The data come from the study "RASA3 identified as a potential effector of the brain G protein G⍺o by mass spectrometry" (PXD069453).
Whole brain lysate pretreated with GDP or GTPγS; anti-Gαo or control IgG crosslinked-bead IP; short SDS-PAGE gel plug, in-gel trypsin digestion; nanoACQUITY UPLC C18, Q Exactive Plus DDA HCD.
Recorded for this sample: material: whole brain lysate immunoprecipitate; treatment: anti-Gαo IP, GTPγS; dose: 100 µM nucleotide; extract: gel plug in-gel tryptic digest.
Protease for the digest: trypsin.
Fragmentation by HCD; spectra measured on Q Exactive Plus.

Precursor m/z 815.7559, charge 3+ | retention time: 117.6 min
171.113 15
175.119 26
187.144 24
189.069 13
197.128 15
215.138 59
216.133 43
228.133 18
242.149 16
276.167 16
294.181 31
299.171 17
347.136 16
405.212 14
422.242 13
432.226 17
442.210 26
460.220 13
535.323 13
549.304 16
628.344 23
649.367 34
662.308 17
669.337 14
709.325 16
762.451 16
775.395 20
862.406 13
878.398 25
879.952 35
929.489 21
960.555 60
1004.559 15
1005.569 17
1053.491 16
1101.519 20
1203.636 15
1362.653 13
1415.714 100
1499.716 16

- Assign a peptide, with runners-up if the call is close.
  GTMGLQVGASKPDENPTINLQFK
Confidence in the match: firm, 99%
Alternative assignments: -

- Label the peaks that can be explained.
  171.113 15 int GL
175.119 26 none
187.144 24 int TI-28
189.069 13 int MG
197.128 15 int TI-18
215.138 59 int TI
216.133 43 int SK
228.133 18 int QV
242.149 16 int LQ
276.167 16 none
294.181 31 y2
299.171 17 int GLQ
347.136 16 b4
405.212 14 y3-17
422.242 13 y3
432.226 17 a5
442.210 26 b5-18
460.220 13 b5
535.323 13 y4
549.304 16 none
628.344 23 none
649.367 34 y5
662.308 17 none
669.337 14 b7-18
709.325 16 none
762.451 16 y6
775.395 20 none
862.406 13 none
878.398 25 none
879.952 35 y16(2+)
929.489 21 y17(2+)
960.555 60 y8
1004.559 15 none
1005.569 17 none
1053.491 16 none
1101.519 20 none
1203.636 15 y10
1362.653 13 none
1415.714 100 y12
1499.716 16 none